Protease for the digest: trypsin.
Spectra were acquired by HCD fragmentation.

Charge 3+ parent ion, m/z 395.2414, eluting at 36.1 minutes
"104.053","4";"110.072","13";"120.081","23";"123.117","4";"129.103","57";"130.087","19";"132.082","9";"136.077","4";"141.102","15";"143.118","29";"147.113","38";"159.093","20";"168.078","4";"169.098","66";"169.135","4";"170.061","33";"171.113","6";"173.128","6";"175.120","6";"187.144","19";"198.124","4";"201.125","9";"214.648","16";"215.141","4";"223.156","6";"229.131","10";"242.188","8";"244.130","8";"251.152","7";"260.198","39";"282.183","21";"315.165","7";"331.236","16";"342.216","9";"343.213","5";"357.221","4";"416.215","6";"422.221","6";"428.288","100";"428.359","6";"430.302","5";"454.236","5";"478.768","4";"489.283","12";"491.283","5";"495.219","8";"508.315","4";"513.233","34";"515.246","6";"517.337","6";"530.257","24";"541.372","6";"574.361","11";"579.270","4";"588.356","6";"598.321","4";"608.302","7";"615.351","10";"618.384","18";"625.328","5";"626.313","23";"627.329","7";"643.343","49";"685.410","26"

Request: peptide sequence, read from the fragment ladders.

The precursor at m/z 395.2414, charge 3+, has a neutral mass of 1182.702 Da.

y ladder, read from the C-terminal end, beginning with water plus a proton (19.018):
y1 147.113: +128.095 = K
y2 260.198: +113.085 = L/I
y3 331.236: +71.038 = A
y4 428.288: +97.052 = P
y5 541.372: +113.084 = L/I
From the last y ion up to MH+: 642.34 = an unassigned stretch

For the b series, read from the N-terminus and start from a proton (1.007):
b2 244.130: +243.123 = a gap that fits D + K, or R + S (order open)
b4 416.215: +172.085 = a gap that fits A + T (order open)
b5 530.257: +114.042 = N
b6 643.343: +113.086 = L/I

These steps get as far as [243.123][172.085]NLLPALK, leaving the gaps open. I and L are not distinguished.

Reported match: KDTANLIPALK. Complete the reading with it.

KD accounts for the 243.123 gap (calc. 243.122).
TA accounts for the 172.085 gap (calc. 172.085).
Calculated mass 1182.697 Da; observed 1182.702 Da.

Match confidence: 0.99
Fragment annotation: {"y4": 428.29, "y1-H2O": 129.10, "b6": 643.34, "y2": 260.20, "y1": 147.11, "b5-NH3": 513.23, "b5": 530.26, "b6-NH3": 626.31, "int(IPA)": 282.18, "y1-NH3": 130.09, "y4^2": 214.65, "y3": 331.24, "a6": 615.35, "b2": 244.13, "y2-H2O": 242.19, "b4": 416.22, "y5": 541.37, "b6-H2O": 625.33}